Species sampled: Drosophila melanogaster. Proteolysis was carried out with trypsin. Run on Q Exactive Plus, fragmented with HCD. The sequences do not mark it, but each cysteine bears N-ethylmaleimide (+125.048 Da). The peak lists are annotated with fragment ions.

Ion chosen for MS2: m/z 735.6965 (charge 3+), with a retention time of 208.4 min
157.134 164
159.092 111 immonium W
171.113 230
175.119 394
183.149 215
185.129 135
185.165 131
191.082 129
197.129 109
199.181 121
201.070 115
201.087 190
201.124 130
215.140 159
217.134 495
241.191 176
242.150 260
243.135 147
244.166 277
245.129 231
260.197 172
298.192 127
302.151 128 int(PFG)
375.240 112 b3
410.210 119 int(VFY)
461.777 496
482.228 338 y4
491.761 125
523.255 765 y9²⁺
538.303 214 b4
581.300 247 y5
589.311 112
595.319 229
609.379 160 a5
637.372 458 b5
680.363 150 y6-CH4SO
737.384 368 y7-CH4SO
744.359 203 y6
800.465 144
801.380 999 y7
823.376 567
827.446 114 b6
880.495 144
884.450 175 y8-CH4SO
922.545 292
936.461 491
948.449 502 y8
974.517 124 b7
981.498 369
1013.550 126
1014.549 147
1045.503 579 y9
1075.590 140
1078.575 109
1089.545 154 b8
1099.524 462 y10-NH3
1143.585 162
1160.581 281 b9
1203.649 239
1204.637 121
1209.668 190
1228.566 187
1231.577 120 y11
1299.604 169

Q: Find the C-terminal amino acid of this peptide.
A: It is lysine (K).

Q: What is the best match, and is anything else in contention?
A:
  KVFYVW(+3.99)FDAPFGYVSM(+15.99)TK: fairly high, 90%

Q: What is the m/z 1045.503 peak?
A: The ion observed at m/z 1045.503 is y9. It represents the last 9 residues (PFGYVSMTK), charge 1+.